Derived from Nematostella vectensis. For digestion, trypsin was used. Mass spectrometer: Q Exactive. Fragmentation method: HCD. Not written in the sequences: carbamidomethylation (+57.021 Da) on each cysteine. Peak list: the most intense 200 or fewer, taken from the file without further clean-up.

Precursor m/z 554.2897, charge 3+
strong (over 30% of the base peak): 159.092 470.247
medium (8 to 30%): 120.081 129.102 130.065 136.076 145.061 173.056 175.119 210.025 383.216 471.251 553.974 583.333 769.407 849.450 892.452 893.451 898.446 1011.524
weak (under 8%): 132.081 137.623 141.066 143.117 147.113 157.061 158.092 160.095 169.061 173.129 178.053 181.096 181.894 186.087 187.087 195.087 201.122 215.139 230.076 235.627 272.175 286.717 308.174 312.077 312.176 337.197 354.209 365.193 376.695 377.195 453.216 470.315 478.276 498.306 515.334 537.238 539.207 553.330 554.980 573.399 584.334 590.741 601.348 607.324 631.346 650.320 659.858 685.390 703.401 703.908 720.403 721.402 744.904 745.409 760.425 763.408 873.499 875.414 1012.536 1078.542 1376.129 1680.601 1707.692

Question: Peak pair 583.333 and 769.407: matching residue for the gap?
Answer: That is a gap of 186.074, so it matches tryptophan (W) (residue mass 186.079).

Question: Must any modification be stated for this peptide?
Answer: Yes (carbamylation on the N-terminus).

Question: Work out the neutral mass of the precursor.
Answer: Result 1659.847 Da; calc: (m/z − 1.00728) × 3.

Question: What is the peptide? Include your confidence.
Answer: [Carbamyl]-EGLGHLLEWISAHR (prob. 90%)

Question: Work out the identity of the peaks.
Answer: a(1) 145.061; y(1)-17 158.092; imm(W) 159.092; imm(W) isotope 160.095; b(1) 173.056; internal IS-28 173.129; y(1) 175.119; internal GH 195.087; internal IS 201.122; b(2) 230.076; y(4)^2 235.627; internal LGH 308.174; y(2) 312.176; internal GLGH 365.193; y(6)-17^2 376.695; y(6)-17^2 isotope 377.195; y(3) 383.216; y(4)-17 453.216; y(4) 470.247; y(4) isotope 471.251; b(5) 537.238; y(5) 583.333; y(5) isotope 584.334; y(10)^2 631.346; b(6) 650.320; y(11)^2 659.858; y(13)^2 744.904; b(7)-18 745.409; b(7) 763.408; y(6) 769.407; b(8) 892.452; b(8) isotope 893.451; y(7) 898.446; y(8) 1011.524; b(9) 1078.542

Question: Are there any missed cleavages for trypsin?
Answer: It has none.

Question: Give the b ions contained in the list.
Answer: b1, b2, b5, b6, b7, b8 and b9.

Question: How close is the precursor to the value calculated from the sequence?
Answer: Calculated m/z 554.2900 implies an error of -0.5 ppm.

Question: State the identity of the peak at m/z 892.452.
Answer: The m/z 892.452 peak is b(8), meaning the first 8 residues (EGLGHLLE), charge 1+.